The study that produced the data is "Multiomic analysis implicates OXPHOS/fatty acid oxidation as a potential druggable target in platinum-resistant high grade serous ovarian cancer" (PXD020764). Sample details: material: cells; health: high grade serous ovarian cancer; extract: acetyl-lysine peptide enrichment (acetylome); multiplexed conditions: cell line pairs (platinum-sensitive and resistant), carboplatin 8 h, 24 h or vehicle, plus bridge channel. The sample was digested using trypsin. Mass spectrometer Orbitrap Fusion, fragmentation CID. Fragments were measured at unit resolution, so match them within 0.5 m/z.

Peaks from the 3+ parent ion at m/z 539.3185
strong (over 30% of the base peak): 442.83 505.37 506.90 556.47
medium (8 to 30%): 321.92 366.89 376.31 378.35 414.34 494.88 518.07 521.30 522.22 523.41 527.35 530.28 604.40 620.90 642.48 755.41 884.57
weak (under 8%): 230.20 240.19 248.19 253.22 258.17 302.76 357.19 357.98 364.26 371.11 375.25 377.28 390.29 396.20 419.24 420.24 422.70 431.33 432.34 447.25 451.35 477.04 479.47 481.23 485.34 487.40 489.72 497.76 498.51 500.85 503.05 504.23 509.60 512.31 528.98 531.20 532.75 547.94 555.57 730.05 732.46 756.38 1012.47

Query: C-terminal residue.
Lysine, K.

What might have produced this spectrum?
[+229.1629]-QNK[+42.0106]LEQVEK[+229.1629] (prob. 99%)

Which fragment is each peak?
  253.22 y2^2+
  302.76 y3^2+
  321.92 b3^2+
  366.89 y4^2+
  376.31 y1
  377.28 y1 13C
  378.35 b4^2+
  431.33 y5^2+
  442.83 b5^2+
  505.37 y2
  506.90 b6^2+
  556.47 b7^2+
  604.40 y3
  620.90 b8^2+ or y8-H2O^2+
  642.48 b3
  732.46 y4
  755.41 b4
  756.38 b4 13C
  884.57 b5

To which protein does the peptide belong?
ATP synthase peripheral stalk subunit OSCP, mitochondrial (ATP5PO, P48047), residues 52 to 60.

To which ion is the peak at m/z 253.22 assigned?
Assignment for m/z 253.22: y2^2+, i.e. the last 2 residues (EK), charge 2+.

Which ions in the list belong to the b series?
b3, b4, b5, b6 and b7.

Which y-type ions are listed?
y1, y2, y3, y4 and y5.